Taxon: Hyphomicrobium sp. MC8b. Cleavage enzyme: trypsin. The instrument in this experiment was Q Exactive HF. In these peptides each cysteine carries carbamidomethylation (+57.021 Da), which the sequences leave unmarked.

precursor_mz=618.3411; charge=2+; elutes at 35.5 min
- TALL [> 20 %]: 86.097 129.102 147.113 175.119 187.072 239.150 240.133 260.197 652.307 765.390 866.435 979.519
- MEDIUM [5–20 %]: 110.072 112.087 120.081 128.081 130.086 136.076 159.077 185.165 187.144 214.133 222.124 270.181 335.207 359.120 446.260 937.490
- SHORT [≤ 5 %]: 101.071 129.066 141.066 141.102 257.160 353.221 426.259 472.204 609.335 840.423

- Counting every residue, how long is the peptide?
  10 residues in total.

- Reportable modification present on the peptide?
  No, none to report.

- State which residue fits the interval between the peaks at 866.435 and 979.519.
  The difference is 113.084, which corresponds to leucine or isoleucine (L/I), residue mass 113.084.

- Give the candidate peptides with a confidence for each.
  1) QKLTITNFDR | 99%

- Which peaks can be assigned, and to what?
  Imm-L/I 86.097, a1 101.071, Imm-R-NH3 112.087, Imm-F 120.081, y1 175.119, b2-H2O 239.150, b2-NH3 240.133, b2 257.160, b3-NH3 353.221, parent-H2O++ 609.335, y5 652.307, y6 765.390, y7 866.435, y8 979.519

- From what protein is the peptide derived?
  Translation initiation factor IF-2 (infB, A0A1I7NTP5, Hyphomicrobium facile), residues 299 to 308; number of other genes with the same peptide: 1.